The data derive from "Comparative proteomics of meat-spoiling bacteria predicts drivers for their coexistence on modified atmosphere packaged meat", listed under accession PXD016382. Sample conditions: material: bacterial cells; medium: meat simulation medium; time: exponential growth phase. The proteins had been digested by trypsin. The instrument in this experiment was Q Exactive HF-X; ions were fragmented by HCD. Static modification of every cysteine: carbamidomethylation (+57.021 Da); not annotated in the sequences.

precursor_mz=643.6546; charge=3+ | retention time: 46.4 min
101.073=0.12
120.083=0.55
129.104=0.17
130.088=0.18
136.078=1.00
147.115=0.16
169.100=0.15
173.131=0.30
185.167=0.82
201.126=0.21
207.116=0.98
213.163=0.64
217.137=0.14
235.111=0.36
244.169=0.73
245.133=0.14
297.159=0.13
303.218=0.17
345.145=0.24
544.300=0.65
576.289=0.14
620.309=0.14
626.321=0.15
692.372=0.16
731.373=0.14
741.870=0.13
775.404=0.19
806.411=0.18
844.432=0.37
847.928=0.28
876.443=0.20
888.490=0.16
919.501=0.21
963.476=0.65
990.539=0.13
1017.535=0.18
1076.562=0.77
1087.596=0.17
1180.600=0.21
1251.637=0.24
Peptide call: AYSEQVAYEIDEEVRK
Reliability: 99%
Modifications: none
Molecular formula: C84H129N21O31
Precursor error: +13.3 ppm
Explained intensity: 39%
Backbone bonds with an ion: 8 of 15
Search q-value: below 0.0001
Protein: ATP-dependent zinc metalloprotease FtsH (ftsH, A0A4R9CGJ7)
Residues: 570-585
Observed mass: 1927.942 Da
Order taken from the database: A1-Y2, S3-V6, D11-V14
Fragment matches: 101.07 is imm Q, 129.10 is y1-H2O, 130.09 is y1-NH3, 136.08 is imm Y, 147.12 is y1, 207.12 is a2, 235.11 is b2, 303.22 is y2, 345.15 is int. SEQ, 626.32 is y10++, 731.37 is y12-NH3++, 775.40 is y6, 847.93 is y14++, 888.49 is y7, 1017.54 is y8, 1180.60 is y9, 1251.64 is y10